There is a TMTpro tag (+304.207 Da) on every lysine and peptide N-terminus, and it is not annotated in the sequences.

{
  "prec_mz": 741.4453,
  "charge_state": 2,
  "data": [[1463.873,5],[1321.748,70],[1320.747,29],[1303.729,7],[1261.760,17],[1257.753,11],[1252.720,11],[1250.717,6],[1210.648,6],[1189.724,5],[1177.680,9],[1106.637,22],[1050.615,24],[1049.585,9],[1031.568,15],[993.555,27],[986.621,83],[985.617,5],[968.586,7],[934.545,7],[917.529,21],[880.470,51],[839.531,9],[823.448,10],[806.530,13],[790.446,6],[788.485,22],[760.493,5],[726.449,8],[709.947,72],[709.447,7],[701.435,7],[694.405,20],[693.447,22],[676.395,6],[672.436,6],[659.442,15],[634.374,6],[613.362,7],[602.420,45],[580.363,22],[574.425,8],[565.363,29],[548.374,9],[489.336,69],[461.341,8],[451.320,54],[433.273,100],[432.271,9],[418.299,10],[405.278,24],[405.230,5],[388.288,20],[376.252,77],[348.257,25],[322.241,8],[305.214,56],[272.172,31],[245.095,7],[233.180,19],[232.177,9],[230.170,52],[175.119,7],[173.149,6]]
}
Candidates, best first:
- ALLGEENK: 0.99
Mods: only the fixed ones
Monoisotopic mass: 1480.8746 Da
Precursor mass error: +0.9 ppm
Share of listed intensity explained: 42%
Bonds covered: 7 of 7
Source protein: Long-chain specific acyl-CoA dehydrogenase, mitochondrial (Acadl, P51174)
Position in protein: 272-279
Observed mass: 1480.876 Da
Peptide ends: one end was not made by the enzyme
Annotated peaks: 305.214 whole tag, 348.257 a1, 376.252 b1, 451.320 y1, 461.341 a2, 489.336 b2, 565.363 y2, 574.425 a3, 602.420 b3, 659.442 b4, 676.395 y3-H2O, 694.405 y3, 760.493 a5, 788.485 b5, 823.448 y4, 880.470 y5, 917.529 b6, 993.555 y6, 1031.568 b7, 1106.637 y7

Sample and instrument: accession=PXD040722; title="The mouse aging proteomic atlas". Sampled organism(s): Mus musculus. Recorded for this sample: strain: C57BL/6J; genotype: wild type; mixed in run: ages 6, 15, 24 and 30 months. Peptides were produced with trypsin as the protease. Instrument | Orbitrap Fusion Lumos.